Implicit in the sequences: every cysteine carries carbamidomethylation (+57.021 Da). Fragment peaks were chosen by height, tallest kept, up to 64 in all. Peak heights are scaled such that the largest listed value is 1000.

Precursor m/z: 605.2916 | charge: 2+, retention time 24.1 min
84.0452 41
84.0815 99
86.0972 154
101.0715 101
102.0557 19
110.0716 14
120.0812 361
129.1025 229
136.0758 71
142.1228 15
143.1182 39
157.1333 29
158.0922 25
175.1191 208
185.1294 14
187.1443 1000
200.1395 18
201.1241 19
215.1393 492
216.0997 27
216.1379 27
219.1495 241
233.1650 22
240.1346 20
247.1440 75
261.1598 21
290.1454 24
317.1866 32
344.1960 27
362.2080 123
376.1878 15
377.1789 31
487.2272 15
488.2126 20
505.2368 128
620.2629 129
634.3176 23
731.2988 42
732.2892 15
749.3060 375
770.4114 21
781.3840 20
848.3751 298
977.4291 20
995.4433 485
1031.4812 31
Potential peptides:
* TLFVEDQSDR - 99%
Mods: none
Molecular formula: C51H80N14O20
Share of listed intensity explained: 86%
Bonds covered: 8 of 9
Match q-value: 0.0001
Protein match: Lipoprotein (MXAN_6537, Q1CY64)
Position in protein: 213-222
Species: Myxococcus xanthus
What each peak is: 84.0452 immonium E-H2O | 86.0972 immonium L/I | 101.0715 immonium Q | 102.0557 immonium E | 120.0812 immonium F | 158.0922 y1-NH3 | 175.1191 y1 | 187.1443 a2 | 215.1393 b2 | 216.0997 int. QS | 219.1495 int. FV-CO | 233.1650 int. LF-CO | 247.1440 int. FV | 261.1598 int. LF | 290.1454 y2 | 344.1960 b3-H2O | 362.2080 b3 | 376.1878 int. FVE | 377.1789 y3 | 487.2272 y4-H2O | 488.2126 y4-NH3 | 505.2368 y4 | 620.2629 y5 | 731.2988 y6-H2O | 749.3060 y6 | 848.3751 y7 | 977.4291 y8-H2O | 995.4433 y8

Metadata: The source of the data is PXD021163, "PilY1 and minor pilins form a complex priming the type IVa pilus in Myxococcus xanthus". Species of origin: Myxococcus xanthus DK 1622. Sample conditions: strain: DK1622 derivative. Proteolysis was carried out with trypsin. These spectra were measured on Q Exactive.